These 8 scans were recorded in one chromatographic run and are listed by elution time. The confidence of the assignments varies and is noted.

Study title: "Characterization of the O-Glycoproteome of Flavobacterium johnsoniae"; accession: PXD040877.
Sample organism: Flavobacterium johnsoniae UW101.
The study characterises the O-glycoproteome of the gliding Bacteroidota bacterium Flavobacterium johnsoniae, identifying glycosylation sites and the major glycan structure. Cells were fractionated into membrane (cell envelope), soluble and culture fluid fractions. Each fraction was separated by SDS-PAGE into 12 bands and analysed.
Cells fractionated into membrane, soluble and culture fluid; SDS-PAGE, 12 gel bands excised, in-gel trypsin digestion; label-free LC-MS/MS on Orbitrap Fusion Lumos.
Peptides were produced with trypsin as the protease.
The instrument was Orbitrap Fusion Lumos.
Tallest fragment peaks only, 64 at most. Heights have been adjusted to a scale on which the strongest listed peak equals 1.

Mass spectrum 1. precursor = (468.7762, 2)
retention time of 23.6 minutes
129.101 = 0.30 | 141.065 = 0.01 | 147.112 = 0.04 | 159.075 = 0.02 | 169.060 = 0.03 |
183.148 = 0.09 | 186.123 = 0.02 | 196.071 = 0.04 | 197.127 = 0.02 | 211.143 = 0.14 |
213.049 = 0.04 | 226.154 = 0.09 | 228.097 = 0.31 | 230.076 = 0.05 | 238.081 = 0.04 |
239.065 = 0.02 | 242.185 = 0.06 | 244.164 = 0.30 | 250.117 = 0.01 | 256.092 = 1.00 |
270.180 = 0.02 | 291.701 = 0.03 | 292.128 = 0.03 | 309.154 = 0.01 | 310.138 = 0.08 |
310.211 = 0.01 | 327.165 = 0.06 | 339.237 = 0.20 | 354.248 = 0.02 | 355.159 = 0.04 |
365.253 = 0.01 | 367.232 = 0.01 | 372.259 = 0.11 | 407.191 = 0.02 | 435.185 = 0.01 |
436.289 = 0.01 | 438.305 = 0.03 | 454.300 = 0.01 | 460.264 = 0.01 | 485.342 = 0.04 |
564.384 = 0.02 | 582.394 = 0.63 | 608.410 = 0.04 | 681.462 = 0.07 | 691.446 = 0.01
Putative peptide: [Delta:H(2)C(2)]-DNVPLKPK
P(correct): 75%
Fragment matches: y1-H2O = 129.101, y1 = 147.112, internal-PL-CO = 183.148, internal-VP = 197.127, internal-PL = 211.143, y2-H2O = 226.154, a2 = 228.097, b2-H2O = 238.081, b2-NH3 = 239.065, internal-LK = 242.185, y2 = 244.164, b2 = 256.092, y5^2 = 291.701, internal-VPL = 310.211, a3 = 327.165, internal-PLK = 339.237, y3-H2O = 354.248, b3 = 355.159, y3 = 372.259, b4-NH3 = 435.185, internal-PLKP = 436.289, internal-VPLK = 438.305, prec-NH3^2 = 460.264, y4 = 485.342, y5 = 582.394, y6 = 681.462

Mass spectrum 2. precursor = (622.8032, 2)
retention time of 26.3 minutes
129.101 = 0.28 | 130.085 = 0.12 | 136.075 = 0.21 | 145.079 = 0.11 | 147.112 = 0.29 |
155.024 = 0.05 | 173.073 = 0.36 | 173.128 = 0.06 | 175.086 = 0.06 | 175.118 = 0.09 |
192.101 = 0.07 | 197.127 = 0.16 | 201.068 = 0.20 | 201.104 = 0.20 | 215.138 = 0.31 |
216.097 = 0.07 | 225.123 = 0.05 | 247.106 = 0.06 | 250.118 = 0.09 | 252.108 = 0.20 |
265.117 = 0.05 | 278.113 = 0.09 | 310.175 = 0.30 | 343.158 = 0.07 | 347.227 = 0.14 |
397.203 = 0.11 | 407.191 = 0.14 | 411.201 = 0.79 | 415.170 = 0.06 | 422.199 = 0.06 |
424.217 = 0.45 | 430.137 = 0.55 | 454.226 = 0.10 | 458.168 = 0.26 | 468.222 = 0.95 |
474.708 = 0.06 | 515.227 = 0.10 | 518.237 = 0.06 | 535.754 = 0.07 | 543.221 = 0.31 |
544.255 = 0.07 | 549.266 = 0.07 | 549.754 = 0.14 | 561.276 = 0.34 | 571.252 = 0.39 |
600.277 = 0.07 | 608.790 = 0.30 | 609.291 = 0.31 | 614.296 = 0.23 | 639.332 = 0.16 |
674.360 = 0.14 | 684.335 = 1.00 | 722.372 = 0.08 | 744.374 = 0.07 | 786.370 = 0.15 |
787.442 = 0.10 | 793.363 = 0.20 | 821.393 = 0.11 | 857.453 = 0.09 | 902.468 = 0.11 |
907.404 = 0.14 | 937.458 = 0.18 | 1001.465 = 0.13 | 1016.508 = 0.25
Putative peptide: no confident match

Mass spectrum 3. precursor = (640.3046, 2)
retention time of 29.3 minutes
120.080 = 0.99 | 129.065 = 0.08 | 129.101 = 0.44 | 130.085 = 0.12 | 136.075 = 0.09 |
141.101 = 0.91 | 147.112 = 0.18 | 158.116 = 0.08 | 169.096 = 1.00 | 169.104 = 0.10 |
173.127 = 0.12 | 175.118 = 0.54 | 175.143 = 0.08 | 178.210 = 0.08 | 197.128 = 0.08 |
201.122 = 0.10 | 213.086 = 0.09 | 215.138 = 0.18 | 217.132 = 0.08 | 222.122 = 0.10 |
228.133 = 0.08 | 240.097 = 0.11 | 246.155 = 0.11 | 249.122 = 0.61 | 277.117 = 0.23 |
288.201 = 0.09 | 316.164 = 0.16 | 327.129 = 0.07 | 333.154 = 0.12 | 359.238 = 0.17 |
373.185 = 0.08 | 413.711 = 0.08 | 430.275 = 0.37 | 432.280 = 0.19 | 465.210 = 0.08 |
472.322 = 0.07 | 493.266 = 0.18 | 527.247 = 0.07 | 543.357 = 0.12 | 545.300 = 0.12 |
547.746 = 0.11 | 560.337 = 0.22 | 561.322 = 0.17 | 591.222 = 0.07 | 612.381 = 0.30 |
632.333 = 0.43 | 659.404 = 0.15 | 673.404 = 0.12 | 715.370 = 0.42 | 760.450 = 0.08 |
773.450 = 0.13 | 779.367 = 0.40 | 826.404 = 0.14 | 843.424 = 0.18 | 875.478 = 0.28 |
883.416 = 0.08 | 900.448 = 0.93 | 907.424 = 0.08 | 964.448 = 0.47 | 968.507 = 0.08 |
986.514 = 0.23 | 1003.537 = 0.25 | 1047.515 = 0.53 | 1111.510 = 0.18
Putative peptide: [Delta:H(2)C(2)]-AAFGQM[Oxidation]SDAALR
P(correct): 85%
Fragment matches: F immonium = 120.080, a2 = 141.101, b2 = 169.096, y1 = 175.118, y2 = 288.201, b3 = 316.164, internal-FGQ = 333.154, y3 = 359.238, b4 = 373.185, y4 = 430.275, y5 = 545.300, y10-NH3^2 = 547.746, y6 = 632.333, y7-CH4SO = 715.370, y7 = 779.367, y8-CH4SO = 843.424, y9-CH4SO = 900.448, y8 = 907.424, y9 = 964.448, y10-CH4SO = 1047.515, y10 = 1111.510

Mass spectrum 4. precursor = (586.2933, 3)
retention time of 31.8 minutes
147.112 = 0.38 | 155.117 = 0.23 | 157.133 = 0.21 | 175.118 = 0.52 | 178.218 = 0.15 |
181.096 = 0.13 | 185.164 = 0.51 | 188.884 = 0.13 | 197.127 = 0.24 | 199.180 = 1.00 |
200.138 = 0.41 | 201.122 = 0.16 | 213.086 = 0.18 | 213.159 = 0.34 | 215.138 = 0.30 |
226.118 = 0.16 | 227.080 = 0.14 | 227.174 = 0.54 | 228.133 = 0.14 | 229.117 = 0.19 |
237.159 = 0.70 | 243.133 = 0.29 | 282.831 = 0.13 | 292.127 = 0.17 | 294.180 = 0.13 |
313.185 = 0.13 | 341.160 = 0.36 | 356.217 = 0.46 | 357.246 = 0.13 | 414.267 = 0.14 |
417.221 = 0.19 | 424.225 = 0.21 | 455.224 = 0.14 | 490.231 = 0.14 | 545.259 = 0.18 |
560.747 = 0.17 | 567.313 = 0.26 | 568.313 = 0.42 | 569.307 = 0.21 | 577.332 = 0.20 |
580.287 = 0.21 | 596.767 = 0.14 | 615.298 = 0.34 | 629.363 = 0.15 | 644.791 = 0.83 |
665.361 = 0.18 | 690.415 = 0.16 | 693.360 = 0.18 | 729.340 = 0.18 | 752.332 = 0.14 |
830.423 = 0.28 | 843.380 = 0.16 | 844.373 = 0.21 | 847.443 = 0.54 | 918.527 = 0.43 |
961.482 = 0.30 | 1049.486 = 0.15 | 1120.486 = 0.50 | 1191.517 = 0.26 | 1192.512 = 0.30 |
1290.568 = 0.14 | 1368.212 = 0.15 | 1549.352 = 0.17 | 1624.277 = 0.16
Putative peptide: ILELPAGGYNNHW[Oxidation]TR
P(correct): 65%
Other contenders: ILELPAGGYNNH[Oxidation]WTR (prob. 10%)
Too few site-determining ions to place the modification firmly.
Fragment matches (top candidate): y1 = 175.118, a2 = 199.180, internal-PAG = 226.118, b2 = 227.174, b3 = 356.217, y9^2 = 560.747, prec-H2O^3 = 580.287, y4 = 615.298, y11^2 = 644.791, y5 = 729.340, y6 = 843.380, y9 = 1120.486, y10 = 1191.517, y10+i = 1192.512

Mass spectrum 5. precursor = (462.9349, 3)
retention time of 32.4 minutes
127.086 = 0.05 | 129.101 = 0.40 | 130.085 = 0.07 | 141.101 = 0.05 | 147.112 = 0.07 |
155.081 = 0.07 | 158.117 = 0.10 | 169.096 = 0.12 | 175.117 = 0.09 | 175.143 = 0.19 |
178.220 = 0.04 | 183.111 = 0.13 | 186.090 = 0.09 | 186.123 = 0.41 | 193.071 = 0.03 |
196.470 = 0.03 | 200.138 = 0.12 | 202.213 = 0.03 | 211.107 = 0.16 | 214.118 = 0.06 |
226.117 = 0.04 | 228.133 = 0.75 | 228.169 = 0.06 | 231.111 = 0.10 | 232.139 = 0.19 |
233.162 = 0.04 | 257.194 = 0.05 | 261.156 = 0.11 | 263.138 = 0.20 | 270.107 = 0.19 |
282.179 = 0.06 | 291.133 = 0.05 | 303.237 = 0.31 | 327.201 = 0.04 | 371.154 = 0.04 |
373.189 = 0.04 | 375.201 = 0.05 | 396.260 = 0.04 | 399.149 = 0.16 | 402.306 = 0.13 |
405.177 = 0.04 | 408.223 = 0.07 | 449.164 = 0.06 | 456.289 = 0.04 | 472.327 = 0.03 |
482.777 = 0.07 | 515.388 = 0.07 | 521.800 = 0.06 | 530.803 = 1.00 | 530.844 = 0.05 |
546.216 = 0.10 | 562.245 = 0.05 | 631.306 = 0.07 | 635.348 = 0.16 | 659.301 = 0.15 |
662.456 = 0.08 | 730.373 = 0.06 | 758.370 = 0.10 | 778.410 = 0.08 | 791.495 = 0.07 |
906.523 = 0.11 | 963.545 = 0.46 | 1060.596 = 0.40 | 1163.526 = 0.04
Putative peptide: INVPGDEFLVK[Dimethyl]K
P(correct): 80%
Other contenders: INVPGDEFLVKK[Dimethyl] (prob. 5%)
Too few site-determining ions to place the modification firmly.
Fragment matches (top candidate): internal-PG-CO = 127.086, y1-H2O = 129.101, y1-NH3 = 130.085, y1 = 147.112, internal-PG = 155.081, internal-NV-CO = 186.123, a2 = 200.138, b2-NH3 = 211.107, internal-NV = 214.118, b2 = 228.133, internal-PGD = 270.107, y2 = 303.237, b3 = 327.201, internal-PGDE = 399.149, y3 = 402.306, internal-GDEF = 449.164, y4 = 515.388, y9-H2O^2 = 521.800, y9^2 = 530.803, internal-PGDEF = 546.216, internal-PGDEFL = 659.301, y5 = 662.456, y6 = 791.495, y7 = 906.523, y8 = 963.545, y9 = 1060.596

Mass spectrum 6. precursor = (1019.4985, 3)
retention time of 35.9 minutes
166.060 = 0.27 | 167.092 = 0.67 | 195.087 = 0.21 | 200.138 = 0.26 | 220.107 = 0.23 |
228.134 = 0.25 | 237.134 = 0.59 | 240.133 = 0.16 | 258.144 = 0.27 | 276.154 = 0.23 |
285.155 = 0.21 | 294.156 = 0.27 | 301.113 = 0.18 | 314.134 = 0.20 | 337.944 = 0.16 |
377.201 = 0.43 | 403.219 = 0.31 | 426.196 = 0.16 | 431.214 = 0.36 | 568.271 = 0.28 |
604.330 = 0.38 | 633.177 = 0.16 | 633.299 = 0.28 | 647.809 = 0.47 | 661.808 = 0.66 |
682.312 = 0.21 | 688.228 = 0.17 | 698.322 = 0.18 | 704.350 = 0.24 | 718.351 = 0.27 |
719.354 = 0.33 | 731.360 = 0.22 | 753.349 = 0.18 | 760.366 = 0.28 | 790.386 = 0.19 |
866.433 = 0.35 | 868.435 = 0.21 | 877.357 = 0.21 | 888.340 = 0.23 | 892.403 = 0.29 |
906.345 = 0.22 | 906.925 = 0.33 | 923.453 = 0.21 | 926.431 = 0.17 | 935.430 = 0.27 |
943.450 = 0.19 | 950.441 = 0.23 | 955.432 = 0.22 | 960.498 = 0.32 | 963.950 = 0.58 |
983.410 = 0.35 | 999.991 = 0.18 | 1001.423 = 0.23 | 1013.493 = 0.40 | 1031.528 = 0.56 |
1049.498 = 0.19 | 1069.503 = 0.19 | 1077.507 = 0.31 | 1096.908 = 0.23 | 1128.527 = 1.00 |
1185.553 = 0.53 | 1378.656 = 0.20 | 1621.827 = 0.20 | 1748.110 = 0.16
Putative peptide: VHGHHNAIFDH[Carbamidomethyl]LTFENVAGIADNLTEK
P(correct): 60%
Fragment matches: internal-HG-CO = 167.092, internal-HG = 195.087, internal-NL-CO = 200.138, internal-NL = 228.134, b2 = 237.134, y2-H2O = 258.144, y2 = 276.154, internal-NVA = 285.155, b3 = 294.156, internal-ADN = 301.113, y3 = 377.201, a4 = 403.219, b4 = 431.214, b5 = 568.271, y5 = 604.330, b11^2 = 661.808, b6 = 682.312, b12^2 = 718.351, y6 = 719.354, b7 = 753.349, b13-NH3^2 = 760.366, y7 = 790.386, b8 = 866.433, b15^2 = 906.925, b16-NH3^2 = 955.432, y9 = 960.498, b16^2 = 963.950, b9 = 1013.493, y10 = 1031.528, b19^2 = 1077.507, b10 = 1128.527

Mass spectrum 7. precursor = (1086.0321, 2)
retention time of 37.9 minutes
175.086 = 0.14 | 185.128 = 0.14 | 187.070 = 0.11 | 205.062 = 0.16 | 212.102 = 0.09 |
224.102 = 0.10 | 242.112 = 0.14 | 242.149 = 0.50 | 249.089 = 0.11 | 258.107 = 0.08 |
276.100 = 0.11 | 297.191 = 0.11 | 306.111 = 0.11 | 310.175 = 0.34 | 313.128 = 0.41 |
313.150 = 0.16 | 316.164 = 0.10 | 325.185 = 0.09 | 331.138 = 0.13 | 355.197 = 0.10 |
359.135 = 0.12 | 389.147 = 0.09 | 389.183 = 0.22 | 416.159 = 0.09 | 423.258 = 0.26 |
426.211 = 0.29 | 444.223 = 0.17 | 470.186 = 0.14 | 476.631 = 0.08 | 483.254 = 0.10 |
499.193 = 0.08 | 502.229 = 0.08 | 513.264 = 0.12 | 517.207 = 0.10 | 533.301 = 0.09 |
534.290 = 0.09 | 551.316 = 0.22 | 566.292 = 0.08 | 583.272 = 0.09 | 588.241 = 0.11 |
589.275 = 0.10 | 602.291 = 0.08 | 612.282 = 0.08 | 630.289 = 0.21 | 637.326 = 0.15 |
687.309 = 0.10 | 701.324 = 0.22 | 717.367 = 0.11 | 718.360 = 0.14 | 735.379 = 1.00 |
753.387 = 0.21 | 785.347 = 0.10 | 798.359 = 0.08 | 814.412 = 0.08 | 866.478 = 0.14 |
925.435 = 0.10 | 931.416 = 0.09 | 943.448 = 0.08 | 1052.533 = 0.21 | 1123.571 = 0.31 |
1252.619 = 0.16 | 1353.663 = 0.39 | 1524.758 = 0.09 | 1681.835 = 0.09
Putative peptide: LAGM[Oxidation]TGTAVTEAGELW[Oxidation]QIYK
P(correct): 75%
Fragment matches: b2 = 185.128, b3 = 242.149, internal-EAG = 258.107, internal-AGM[Oxidation] = 276.100, internal-GM[Oxidation]T = 306.111, y2 = 310.175, b4-CH4SO = 325.185, b4 = 389.183, y3 = 423.258, internal-LW[Oxidation]Q = 444.223, b6-CH4SO = 483.254, internal-GELW[Oxidation] = 502.229, y4-NH3 = 534.290, y4 = 551.316, b7-H2O = 630.289, b8-H2O = 701.324, y12-NH3^2 = 718.360, y5 = 753.387, y6 = 866.478, y8 = 1052.533, y9 = 1123.571, y10 = 1252.619, y11 = 1353.663, y15 = 1681.835

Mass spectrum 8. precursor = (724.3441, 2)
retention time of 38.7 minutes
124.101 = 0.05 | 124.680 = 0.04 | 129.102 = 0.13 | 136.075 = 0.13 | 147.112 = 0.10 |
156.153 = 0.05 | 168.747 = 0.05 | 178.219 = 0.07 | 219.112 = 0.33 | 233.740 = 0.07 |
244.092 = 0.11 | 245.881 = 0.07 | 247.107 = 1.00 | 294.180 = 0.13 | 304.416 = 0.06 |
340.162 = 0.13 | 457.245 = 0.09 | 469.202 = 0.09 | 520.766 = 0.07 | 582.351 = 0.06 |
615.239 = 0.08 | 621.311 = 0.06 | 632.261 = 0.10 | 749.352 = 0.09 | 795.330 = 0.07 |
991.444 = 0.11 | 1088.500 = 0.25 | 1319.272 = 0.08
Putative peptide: [Delta:H(2)C(2)]-YGLPNQEYYFK
P(correct): 85%
Fragment matches: y1-H2O = 129.102, Y immonium = 136.075, y1 = 147.112, a2 = 219.112, b2 = 247.107, y2 = 294.180, internal-PNQ = 340.162, b4 = 457.245, internal-PNQE = 469.202, internal-PNQEY = 632.261, y5 = 749.352, internal-PNQEYY = 795.330, b8 = 991.444, y8 = 1088.500